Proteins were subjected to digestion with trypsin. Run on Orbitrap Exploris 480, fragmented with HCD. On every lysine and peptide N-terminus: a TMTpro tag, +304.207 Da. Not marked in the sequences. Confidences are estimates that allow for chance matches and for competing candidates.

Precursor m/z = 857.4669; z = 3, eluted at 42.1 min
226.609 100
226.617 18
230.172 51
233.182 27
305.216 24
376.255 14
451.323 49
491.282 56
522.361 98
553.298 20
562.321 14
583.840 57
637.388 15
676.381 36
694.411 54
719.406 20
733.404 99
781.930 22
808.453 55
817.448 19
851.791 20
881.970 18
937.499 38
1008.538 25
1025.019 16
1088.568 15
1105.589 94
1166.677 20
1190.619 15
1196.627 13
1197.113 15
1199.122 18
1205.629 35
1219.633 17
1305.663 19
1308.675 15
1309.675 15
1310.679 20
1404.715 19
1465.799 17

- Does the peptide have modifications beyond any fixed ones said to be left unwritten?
  Nope.

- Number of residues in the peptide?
  17 amino acid residues.

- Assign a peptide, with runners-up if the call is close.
  ADAGKDANNPAENGDAK - 0.99

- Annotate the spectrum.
  - y1 +K, 451.32
- y2 +A, 522.36
- y3 +D, 637.39
- y4 +G, 694.41
- y5 +N, 808.45
- y6 +E, 937.50
- y7 +A, 1008.54
- y8 +P, 1105.59
- y8(2+), 553.30
- y9 +N, 1219.63
- y11 +AN, 1404.72
- b1 +A, 376.26
- b2 +D, 491.28
- b3 +A, 562.32
- b6 +GKD, 1166.68
- b6(2+), 583.84
- b8(2+) +AN, 676.38
- b9 +N, 1465.80
- b9(2+), 733.40
- b10(2+) +P, 781.93
- b11(2+) +A, 817.45
- b12(2+) +E, 881.97
- b15(2+) +NGD, 1025.02
- y8-NH3, 1088.57
- precursor-NH3(3+), 851.79
- cleaved tag, 305.22

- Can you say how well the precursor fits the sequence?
  The error is +9.1 ppm, given a calculated m/z of 857.4591.

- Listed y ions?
  y1, y2, y3, y4, y5, y6, y7, y8, y9 and y11.

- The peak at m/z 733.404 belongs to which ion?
  Ion b9(2+) is the peak at m/z 733.404: the first 9 residues (ADAGKDANN), charge 2+.

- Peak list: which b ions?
  b1, b2, b3, b6, b8, b9, b10, b11, b12 and b15.